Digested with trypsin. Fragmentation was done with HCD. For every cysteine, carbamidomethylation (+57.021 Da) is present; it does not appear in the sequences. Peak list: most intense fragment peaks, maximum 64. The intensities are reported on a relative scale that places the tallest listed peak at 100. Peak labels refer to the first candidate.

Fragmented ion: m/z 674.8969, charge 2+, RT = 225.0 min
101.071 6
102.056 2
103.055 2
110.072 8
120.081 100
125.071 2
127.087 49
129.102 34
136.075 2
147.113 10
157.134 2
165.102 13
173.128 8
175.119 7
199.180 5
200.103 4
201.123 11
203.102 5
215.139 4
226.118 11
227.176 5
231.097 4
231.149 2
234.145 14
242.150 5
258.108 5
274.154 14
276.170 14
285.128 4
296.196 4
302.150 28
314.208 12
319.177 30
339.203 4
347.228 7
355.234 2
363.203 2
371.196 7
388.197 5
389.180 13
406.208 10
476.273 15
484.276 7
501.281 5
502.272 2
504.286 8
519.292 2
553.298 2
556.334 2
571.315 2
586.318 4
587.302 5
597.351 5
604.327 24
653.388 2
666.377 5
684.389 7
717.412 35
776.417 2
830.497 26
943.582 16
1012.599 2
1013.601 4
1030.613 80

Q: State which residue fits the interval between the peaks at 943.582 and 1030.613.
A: Delta = 87.031; match: serine (S) (residue mass 87.032).

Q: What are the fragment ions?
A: 147.113 y1, 234.145 y2, 347.228 y3, 476.273 y4, 604.327 y5, 717.412 y6, 830.497 y7, 943.582 y8, 1030.613 y9, 319.177 b2, 406.208 b3, 519.292 b4, 129.102 y1-H2O, 586.318 y5-H2O, 587.302 y5-NH3, 1012.599 y9-H2O, 302.150 b2-NH3, 388.197 b3-H2O, 389.180 b3-NH3, 501.281 b4-H2O, 666.377 parent-NH3++, 173.128 internal SL-CO, 199.180 internal LL-CO, 201.123 internal SL, 227.176 internal LL, 242.150 internal IQ, 258.108 internal QE, 296.196 internal SLL-H2O, 314.208 internal SLL, 355.234 internal LIQ, 484.276 internal LIQE, 101.071 Q immonium, 102.056 E immonium, 120.081 F immonium

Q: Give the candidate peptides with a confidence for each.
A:
1. [Carbamyl]-FKSLLIQELSK - 95%

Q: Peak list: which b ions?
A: b2, b3 and b4.

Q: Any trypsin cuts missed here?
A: The peptide has 1, after K2.

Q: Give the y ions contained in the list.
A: y1, y2, y3, y4, y5, y6, y7, y8 and y9.